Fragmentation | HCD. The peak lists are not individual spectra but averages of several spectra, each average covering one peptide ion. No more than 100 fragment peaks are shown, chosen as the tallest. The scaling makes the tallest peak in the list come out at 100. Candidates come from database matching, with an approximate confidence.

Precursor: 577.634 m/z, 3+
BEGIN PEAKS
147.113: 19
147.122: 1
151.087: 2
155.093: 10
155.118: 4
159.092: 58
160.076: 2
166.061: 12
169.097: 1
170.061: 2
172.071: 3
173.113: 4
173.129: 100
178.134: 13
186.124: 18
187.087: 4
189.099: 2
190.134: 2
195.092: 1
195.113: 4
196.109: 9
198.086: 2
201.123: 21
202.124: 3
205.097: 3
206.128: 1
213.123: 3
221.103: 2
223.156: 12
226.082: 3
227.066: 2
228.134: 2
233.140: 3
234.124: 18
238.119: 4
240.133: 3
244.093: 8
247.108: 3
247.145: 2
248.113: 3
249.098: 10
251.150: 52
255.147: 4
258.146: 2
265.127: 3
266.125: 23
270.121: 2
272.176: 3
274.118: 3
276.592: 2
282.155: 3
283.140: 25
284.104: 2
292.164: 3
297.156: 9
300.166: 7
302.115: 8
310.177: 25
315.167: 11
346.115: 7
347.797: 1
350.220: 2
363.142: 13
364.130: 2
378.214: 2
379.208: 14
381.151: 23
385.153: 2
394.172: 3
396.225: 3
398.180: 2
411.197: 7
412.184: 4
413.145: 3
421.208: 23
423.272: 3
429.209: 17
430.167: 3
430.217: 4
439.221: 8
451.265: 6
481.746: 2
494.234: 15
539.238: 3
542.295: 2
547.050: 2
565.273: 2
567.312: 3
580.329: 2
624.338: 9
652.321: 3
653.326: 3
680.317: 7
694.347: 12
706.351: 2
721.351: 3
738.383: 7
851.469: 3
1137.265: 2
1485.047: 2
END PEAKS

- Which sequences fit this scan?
  TVLHQDWLNGKEYK, firm, 99%

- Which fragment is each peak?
  m/z 147.113: y1
m/z 159.092: W immonium
m/z 173.129: a2
m/z 201.123: b2
m/z 202.124: b2 isotope
m/z 292.164: y2-H2O
m/z 297.156: internal GKE-H2O
m/z 300.166: internal NGK
m/z 310.177: y2
m/z 315.167: internal GKE
m/z 350.220: internal VLH
m/z 379.208: internal LHQ
m/z 381.151: internal HQD
m/z 421.208: y3-H2O
m/z 423.272: a4
m/z 429.209: internal NGKE
m/z 430.167: internal QDW
m/z 430.217: internal NGKE isotope
m/z 439.221: y3
m/z 451.265: b4
m/z 494.234: internal LHQD
m/z 567.312: y4
m/z 624.338: y5
m/z 694.347: b6
m/z 721.351: y6-NH3
m/z 738.383: y6
m/z 851.469: y7

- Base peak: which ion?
  The peak at m/z 173.129 comes from a2, that is, the first 2 residues (TV), charge 1+, minus CO.

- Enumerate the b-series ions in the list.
  b2, b4 and b6.